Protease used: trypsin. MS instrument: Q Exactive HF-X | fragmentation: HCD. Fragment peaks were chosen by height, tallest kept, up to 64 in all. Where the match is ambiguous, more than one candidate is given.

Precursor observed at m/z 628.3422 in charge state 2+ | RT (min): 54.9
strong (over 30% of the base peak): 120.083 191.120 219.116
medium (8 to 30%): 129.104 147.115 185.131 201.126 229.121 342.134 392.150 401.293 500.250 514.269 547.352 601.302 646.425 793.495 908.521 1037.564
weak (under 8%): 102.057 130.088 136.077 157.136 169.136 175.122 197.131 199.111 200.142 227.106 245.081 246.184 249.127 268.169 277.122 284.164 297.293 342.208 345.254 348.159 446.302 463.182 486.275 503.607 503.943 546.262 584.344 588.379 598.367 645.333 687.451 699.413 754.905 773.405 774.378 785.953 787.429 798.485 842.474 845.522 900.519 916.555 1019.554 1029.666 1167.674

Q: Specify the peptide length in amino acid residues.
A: It has 11 residues.

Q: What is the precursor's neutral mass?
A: Neutral mass: 1254.670 Da; formula: (m/z − 1.00728) × 2.

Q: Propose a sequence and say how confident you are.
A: AFEDFVTTVVK - very strong, 99%

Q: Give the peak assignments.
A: 102.057: immonium E; 120.083: immonium F; 129.104: y1-H2O; 130.088: y1-NH3; 147.115: y1; 191.120: a2; 201.126: int(VT); 219.116: b2; 245.081: int(ED); 246.184: y2; 249.127: int(FE-CO); 277.122: int(FE); 345.254: y3; 348.159: b3; 392.150: int(FED); 446.302: y4; 547.352: y5; 646.425: y6; 793.495: y7; 908.521: y8; 1019.554: y9-H2O; 1037.564: y9

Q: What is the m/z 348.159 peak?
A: The peak at m/z 348.159 is assigned to b3, which represents the first 3 residues (AFE), charge 1+.

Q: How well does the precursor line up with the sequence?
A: The m/z should be 628.3321 in theory, so the error is +16.1 ppm.

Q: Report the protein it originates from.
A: DUF5085 domain-containing protein (CKN69_01130, A0A2R7ZYY5, Carnobacterium divergens), residues 39 to 49.